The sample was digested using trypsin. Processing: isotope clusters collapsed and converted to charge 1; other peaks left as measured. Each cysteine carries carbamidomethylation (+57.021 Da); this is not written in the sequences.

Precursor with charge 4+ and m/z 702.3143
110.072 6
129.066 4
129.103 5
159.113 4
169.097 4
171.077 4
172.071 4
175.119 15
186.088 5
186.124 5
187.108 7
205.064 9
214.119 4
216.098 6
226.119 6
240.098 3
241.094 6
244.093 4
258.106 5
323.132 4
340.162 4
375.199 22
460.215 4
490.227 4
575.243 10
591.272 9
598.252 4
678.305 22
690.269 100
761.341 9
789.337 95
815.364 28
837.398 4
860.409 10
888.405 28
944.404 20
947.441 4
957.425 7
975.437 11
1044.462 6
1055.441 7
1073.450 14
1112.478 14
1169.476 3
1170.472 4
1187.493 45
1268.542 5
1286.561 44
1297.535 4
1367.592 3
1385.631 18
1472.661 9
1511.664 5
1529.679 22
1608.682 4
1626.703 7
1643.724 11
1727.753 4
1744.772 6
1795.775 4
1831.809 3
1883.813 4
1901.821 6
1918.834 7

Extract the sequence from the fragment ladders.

From precursor m/z 702.3143 and charge 4+, the neutral mass comes to 2805.228 Da.

With water plus a proton (19.018) as the starting point, the y ladder from the C-terminus reads:
y1 175.119: +156.101 = R
y3 375.199: +200.080 = a gap (could be A + E, in either order)
y4 490.227: +115.028 = D
y5 591.272: +101.045 = T
y6 678.305: +87.033 = S
y7 815.364: +137.059 = H
y8 944.404: +129.040 = E
y9 1073.450: +129.046 = E
y10 1187.493: +114.043 = N
y11 1286.561: +99.068 = V
y12 1385.631: +99.070 = V
y13 1472.661: +87.030 = S
y14 1529.679: +57.018 = G
y15 1643.724: +114.045 = N
y16 1744.772: +101.048 = T
y17 1831.809: +87.037 = S
y18 1918.834: +87.025 = S
MH+ exceeds the last y ion by 887.40, corresponding to an unread stretch

b series, read from the N-terminus, beginning at a proton (1.007):
b? 460.215: +459.208 = an unread stretch
b? 575.243: +115.028 = D
b? 690.269: +115.026 = D
b? 789.337: +99.068 = V
b? 888.405: +99.068 = V
b? 975.437: +87.032 = S

What the steps support is <gap 459.208>DDVVSSTNGSVVNEEHSTD<gap 200.080>R; they leave the rest open.

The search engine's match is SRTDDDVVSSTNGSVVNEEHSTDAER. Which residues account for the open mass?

SRTD weighs 459.208, for the gap of 459.208.
AE weighs 200.080, for the gap of 200.080.
Peptide mass: 2805.229 Da (calculated).

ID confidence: 95%
Assignments: 690.27 b6, 789.34 b7, 1187.49 y10, 1286.56 y11, 888.41 b8, 815.36 y7, 678.31 y6, 1529.68 y14, 375.20 y3, 944.40 y8, 1385.63 y12, 175.12 y1, 1073.45 y9, 975.44 b9, 1643.72 y15, 575.24 b5, 860.41 a8, 1472.66 y13, 761.34 a7, 591.27 y5, 957.43 b9-H2O, 187.11 int(VS), 1918.83 y18, 1626.70 y15-NH3, 1055.44 y9-H2O, 1901.82 y18-NH3, 1744.77 y16, 216.10 int(TN), 110.07 imm H, 1044.46 b10-H2O, 1511.66 y14-H2O, 1268.54 y11-H2O, 186.12 int(VN-CO), 1727.75 y16-NH3, 1170.47 y10-NH3, 159.11 int(VS-CO), 460.22 b4, 947.44 a9, 214.12 int(VN), 169.10 int(VS-H2O), 172.07 int(NG), 244.09 int(NE), 490.23 y4, 1169.48 y10-H2O, 1831.81 y17